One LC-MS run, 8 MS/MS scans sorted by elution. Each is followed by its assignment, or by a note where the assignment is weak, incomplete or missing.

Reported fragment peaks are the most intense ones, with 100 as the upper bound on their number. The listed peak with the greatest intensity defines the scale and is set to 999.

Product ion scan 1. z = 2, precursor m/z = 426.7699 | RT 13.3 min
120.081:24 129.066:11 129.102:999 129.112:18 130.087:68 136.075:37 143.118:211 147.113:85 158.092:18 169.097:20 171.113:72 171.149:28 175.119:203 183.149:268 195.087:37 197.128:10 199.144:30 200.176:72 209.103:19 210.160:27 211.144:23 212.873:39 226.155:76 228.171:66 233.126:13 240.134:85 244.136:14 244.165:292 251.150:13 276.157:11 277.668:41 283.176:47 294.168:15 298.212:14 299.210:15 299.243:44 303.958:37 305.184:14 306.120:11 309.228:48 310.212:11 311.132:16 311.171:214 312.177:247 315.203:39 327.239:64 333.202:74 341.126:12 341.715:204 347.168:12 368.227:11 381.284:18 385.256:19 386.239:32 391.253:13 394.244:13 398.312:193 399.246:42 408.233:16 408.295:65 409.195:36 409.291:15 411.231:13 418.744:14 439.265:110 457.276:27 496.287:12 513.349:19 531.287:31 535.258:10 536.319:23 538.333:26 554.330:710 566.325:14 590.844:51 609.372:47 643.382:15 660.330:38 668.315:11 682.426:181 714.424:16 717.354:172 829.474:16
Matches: {"AVKPAAAPK": "99%"}
Fragment annotation:
147.113 → y1+
244.165 → y2+
315.203 → y3+
386.239 → y4+
457.276 → y5+
554.330 → y6+
277.668 → y6++
682.426 → y7+
341.715 → y7++
391.253 → y8++
171.113 → b2+
299.210 → b3+
538.333 → b6+
609.372 → b7+
129.102 → y1-H2O+
130.087 → y1-NH3+
226.155 → y2-H2O+
368.227 → y4-H2O+
333.202 → y7-NH3++
143.118 → a2+
240.134 → int PAA
311.171 → int PAAA

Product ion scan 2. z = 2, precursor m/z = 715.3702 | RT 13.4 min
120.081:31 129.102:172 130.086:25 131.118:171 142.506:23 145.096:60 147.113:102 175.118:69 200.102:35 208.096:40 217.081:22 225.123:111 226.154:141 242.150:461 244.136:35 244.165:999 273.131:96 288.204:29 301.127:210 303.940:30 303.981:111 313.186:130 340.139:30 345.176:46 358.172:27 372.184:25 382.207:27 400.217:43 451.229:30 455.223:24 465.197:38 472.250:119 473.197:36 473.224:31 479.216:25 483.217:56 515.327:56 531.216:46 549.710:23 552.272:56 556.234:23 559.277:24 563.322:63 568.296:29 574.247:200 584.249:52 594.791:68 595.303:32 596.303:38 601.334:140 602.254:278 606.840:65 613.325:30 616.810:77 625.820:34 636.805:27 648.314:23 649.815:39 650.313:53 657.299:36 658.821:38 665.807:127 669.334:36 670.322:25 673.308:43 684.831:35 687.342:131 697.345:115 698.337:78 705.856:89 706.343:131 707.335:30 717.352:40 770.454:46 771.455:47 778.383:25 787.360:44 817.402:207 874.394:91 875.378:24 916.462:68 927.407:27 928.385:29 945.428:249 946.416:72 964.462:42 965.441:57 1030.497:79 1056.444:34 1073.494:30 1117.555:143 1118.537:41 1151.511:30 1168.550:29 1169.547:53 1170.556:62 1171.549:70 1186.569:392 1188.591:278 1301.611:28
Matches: {"LQASNVTN(deam)KNDPK": "95%"}
Fragment annotation:
147.113 → y1+
244.165 → y2+
601.334 → y5+
817.402 → y7+
916.462 → y8+
1030.497 → y9+
1117.555 → y10+
559.277 → y10++
1188.591 → y11+
594.791 → y11++
658.821 → y12++
242.150 → b2+
313.186 → b3+
400.217 → b4+
613.325 → b6+
1186.569 → b11+
129.102 → y1-H2O+
130.086 → y1-NH3+
226.154 → y2-H2O+
455.223 → y4-H2O+
698.337 → y6-H2O+
1170.556 → y11-H2O+
1171.549 → y11-NH3+
649.815 → y12-H2O++
650.313 → y12-NH3++
225.123 → b2-NH3+
382.207 → b4-H2O+
596.303 → b6-NH3+
697.345 → b7-NH3+
1168.550 → b11-H2O+
1169.547 → b11-NH3+
200.102 → int QA
217.081 → int TN(deam)
345.176 → int TN(deam)K
358.172 → int N(deam)KN
473.197 → int N(deam)KND

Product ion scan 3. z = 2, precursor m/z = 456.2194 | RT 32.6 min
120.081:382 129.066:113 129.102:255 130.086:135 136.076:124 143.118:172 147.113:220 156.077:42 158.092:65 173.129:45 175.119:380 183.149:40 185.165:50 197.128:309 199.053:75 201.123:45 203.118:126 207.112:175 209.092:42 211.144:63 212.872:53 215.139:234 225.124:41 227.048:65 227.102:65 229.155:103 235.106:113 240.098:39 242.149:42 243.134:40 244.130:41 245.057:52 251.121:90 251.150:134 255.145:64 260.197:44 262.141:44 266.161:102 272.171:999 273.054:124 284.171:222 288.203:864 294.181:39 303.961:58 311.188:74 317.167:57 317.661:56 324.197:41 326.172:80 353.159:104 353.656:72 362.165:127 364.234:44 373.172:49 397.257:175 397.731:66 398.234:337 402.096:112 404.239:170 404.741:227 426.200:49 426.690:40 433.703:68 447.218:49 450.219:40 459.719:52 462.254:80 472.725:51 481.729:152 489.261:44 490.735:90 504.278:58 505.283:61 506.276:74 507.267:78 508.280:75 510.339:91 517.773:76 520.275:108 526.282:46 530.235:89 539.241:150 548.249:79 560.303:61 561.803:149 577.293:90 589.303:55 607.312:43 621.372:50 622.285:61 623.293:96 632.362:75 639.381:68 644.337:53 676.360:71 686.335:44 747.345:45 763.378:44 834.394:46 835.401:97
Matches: {"C(pyrocam)EEILHK": "40%", "something else": "60%"}
Fragment annotation:
147.113 → y1+
284.171 → y2+
397.257 → y3+
510.339 → y4+
639.381 → y5+
273.054 → b2+
402.096 → b3+
129.102 → y1-H2O+
130.086 → y1-NH3+
266.161 → y2-H2O+
621.372 → y5-H2O+
311.188 → y5-H2O++
245.057 → a2+

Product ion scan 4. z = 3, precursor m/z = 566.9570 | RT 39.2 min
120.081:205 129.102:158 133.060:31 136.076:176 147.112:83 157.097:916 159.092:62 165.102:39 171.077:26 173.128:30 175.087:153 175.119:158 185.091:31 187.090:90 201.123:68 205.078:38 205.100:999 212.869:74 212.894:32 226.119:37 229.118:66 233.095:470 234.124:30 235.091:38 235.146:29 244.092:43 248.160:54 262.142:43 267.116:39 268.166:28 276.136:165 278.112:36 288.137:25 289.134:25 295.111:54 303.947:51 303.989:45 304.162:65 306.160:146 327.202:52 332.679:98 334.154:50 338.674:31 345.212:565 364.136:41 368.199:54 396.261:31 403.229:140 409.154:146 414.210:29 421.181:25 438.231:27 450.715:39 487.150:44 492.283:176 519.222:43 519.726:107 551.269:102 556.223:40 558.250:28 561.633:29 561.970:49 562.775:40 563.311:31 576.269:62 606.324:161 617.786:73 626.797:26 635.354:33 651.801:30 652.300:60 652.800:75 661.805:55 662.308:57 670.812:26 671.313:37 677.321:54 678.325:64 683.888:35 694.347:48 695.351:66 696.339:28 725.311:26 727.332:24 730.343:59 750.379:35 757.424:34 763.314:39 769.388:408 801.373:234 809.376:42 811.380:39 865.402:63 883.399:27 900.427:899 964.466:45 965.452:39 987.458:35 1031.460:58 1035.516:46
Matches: {"RGEAHLAVN(deam)DFELAR": "80%", "something else": "20%"}
Fragment annotation:
175.119 → y1+
635.354 → y5+
750.379 → y6+
865.402 → y7+
964.466 → y8+
1035.516 → y9+
414.210 → b4+
551.269 → b5+
276.136 → b5++
332.679 → b6++
368.199 → b7++
670.812 → b12++
661.805 → b12-H2O++
662.308 → b12-NH3++
120.081 → imm. F
671.313 → b12++ isotope

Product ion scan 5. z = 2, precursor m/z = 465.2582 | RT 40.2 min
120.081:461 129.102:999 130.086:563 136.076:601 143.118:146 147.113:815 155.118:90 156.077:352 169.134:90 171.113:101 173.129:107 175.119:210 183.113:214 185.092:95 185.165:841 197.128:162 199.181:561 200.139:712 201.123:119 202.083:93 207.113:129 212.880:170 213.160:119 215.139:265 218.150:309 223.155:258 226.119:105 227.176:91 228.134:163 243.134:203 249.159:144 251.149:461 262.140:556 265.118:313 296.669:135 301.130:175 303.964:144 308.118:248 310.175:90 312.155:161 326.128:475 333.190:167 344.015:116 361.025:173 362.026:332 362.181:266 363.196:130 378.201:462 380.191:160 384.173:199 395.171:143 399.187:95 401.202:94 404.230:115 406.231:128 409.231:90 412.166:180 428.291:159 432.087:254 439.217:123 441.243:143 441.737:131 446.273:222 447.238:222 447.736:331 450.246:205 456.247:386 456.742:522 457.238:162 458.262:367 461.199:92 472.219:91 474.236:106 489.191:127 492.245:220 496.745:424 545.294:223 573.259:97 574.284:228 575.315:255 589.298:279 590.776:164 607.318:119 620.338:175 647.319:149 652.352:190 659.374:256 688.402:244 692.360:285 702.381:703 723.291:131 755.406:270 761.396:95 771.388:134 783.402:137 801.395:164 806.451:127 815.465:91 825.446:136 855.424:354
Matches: {"NLLEKYK + a sodium ion in place of a proton (+21.982 Da) (site open)": "90%"}
Fragment annotation:
147.113 → y1+
310.175 → y2+
589.298 → y4+
702.381 → y5+
815.465 → y6+
228.134 → b2+
492.245 → b4+
620.338 → b5+
783.402 → b6+
129.102 → y1-H2O+
130.086 → y1-NH3+
474.236 → b4-H2O+
200.139 → a2+
755.406 → a6+
456.742 → parent-NH3++
378.201 → int LLE(na)
136.076 → imm. Y

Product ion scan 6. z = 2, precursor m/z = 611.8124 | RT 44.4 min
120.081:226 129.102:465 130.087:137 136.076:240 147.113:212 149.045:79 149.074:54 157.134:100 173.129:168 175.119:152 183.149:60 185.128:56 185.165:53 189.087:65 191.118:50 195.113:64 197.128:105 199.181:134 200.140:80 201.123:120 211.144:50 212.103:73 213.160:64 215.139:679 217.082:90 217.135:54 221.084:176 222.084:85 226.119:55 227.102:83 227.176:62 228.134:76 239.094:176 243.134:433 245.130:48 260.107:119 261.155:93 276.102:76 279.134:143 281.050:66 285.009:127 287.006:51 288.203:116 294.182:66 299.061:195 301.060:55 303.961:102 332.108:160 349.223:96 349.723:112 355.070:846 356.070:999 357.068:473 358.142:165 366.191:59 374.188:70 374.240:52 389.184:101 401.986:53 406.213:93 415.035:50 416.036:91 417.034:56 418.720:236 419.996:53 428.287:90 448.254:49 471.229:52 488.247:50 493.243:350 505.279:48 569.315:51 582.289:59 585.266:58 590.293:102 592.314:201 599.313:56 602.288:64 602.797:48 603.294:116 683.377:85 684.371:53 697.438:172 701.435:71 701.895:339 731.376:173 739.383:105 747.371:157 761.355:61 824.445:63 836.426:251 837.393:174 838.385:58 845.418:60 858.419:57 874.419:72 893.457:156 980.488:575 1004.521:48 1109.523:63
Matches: {"LESGPFVSC(cam)VK": "99%"}
Fragment annotation:
147.113 → y1+
406.213 → y3+
493.243 → y4+
592.314 → y5+
739.383 → y6+
836.426 → y7+
418.720 → y7++
893.457 → y8+
980.488 → y9+
1109.523 → y10+
243.134 → b2+
129.102 → y1-H2O+
130.087 → y1-NH3+
389.184 → y3-NH3+
215.139 → a2+
602.797 → parent-H2O++
603.294 → parent-NH3++
120.081 → imm. F

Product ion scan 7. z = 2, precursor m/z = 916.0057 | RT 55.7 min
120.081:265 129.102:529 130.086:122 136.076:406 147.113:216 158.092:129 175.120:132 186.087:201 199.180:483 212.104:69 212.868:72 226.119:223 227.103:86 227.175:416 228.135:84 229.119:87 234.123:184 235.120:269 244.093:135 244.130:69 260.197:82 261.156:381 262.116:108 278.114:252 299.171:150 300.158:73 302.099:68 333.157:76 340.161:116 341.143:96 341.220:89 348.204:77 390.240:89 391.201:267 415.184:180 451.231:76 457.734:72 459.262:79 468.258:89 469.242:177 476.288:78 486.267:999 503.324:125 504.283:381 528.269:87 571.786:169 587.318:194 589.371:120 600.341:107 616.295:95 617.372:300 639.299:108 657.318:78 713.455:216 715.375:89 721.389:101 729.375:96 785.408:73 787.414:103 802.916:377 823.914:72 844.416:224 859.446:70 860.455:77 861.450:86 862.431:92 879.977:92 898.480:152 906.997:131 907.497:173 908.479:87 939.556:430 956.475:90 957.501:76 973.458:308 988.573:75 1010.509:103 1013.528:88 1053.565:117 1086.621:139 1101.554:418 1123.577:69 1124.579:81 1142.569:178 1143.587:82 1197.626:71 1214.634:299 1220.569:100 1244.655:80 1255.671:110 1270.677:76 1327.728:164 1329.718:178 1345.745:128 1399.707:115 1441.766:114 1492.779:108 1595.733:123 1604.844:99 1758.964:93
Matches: {"LIYNLLKEEQTPQNK": "99%"}
Fragment annotation:
147.113 → y1+
261.156 → y2+
486.267 → y4+
587.318 → y5+
715.375 → y6+
844.416 → y7+
973.458 → y8+
1101.554 → y9+
1214.634 → y10+
1327.728 → y11+
1441.766 → y12+
721.389 → y12++
1604.844 → y13+
802.916 → y13++
227.175 → b2+
390.240 → b3+
504.283 → b4+
617.372 → b5+
1345.745 → b11+
129.102 → y1-H2O+
130.086 → y1-NH3+
244.130 → y2-NH3+
468.258 → y4-H2O+
469.242 → y4-NH3+
600.341 → b5-NH3+
199.180 → a2+
476.288 → a4+
589.371 → a5+
906.997 → parent-H2O++
907.497 → parent-NH3++
226.119 → int PQ
228.135 → int NL
278.114 → int YN
340.161 → int PQN
341.220 → int NLL
391.201 → int IYN
136.076 → imm. Y

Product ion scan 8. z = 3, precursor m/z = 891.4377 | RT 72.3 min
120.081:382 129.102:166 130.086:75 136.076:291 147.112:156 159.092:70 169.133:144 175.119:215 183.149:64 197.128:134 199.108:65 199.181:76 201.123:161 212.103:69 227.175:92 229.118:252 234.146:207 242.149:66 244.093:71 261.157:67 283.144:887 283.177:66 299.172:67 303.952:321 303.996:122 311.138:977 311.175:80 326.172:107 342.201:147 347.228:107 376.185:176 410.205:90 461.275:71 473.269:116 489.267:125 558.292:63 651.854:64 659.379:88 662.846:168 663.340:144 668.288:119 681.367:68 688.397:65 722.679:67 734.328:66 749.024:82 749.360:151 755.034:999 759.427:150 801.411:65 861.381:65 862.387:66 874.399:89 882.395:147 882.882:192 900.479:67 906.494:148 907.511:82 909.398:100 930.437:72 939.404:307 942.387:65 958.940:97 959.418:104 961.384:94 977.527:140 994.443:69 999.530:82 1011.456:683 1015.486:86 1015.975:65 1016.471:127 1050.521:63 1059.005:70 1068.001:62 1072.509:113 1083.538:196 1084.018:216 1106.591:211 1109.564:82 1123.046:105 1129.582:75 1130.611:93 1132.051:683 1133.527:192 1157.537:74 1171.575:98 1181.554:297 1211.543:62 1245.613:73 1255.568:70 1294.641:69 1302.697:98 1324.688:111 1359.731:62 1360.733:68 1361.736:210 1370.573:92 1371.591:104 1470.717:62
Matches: {"FYVPPTQEDGVDPVEAFAQNVLSK and a sodium ion in place of a proton (+21.982 Da), position not fixed by the fragments": "90%"}
Fragment annotation:
147.112 → y1+
234.146 → y2+
347.228 → y3+
688.397 → y6+
759.427 → y7+
906.494 → y8+
977.527 → y9+
489.267 → y9++
1106.591 → y10+
1302.697 → y12+
651.854 → y12++
1083.538 → y20++
1132.051 → y21++
755.034 → y21+++
311.138 → b2+
410.205 → b3+
1370.573 → b12+
129.102 → y1-H2O+
130.086 → y1-NH3+
1123.046 → y21-H2O++
283.144 → a2+
326.172 → int PVE
668.288 → int PPTQED
120.081 → imm. F
136.076 → imm. Y

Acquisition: Taxon: Homo sapiens. Experimental condition: strain: RD cell line; EV-A71 strain H; material: cells; medium: DMEM with 2% FBS; treatment: EV-A71 infection + Pien Tze Huang; dose: 20 µg/mL Pien Tze Huang; MOI 0.01; time: 24 h. The digesting enzyme was trypsin. Spectra were acquired by HCD fragmentation; the instrument was Q Exactive HF.